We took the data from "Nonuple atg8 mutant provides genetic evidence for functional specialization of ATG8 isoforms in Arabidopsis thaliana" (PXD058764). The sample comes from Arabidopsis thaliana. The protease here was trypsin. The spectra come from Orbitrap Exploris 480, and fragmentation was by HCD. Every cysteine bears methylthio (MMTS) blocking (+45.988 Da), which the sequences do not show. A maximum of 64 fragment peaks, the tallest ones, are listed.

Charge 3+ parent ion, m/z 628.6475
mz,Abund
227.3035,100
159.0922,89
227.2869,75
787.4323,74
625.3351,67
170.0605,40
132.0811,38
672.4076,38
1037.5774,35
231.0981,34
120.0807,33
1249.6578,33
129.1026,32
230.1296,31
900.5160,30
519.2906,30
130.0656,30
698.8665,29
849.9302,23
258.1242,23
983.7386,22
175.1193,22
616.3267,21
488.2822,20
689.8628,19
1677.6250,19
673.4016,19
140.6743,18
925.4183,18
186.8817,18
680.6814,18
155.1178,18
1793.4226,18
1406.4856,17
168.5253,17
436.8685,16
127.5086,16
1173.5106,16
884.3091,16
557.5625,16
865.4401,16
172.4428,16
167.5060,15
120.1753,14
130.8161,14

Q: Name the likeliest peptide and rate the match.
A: WATEFPDHLDALLAER
Confidence in the match: 99%

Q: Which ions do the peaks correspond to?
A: 120.08 F immonium; 159.09 W immonium; 175.12 y(1); 230.13 a(2); 231.10 int. TE; 258.12 b(2); 488.28 y(4); 519.29 y(9)^2; 616.33 y(11)-18^2; 625.34 y(11)^2; 672.41 y(6); 689.86 y(12)-18^2; 698.87 y(12)^2; 787.43 y(7); 900.52 y(8); 1037.58 y(9); 1249.66 y(11)

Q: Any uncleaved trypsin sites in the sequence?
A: No site was missed.

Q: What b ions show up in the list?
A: b2.

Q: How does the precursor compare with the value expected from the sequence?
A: By calculation the m/z is 628.6477, which means an error of -0.4 ppm.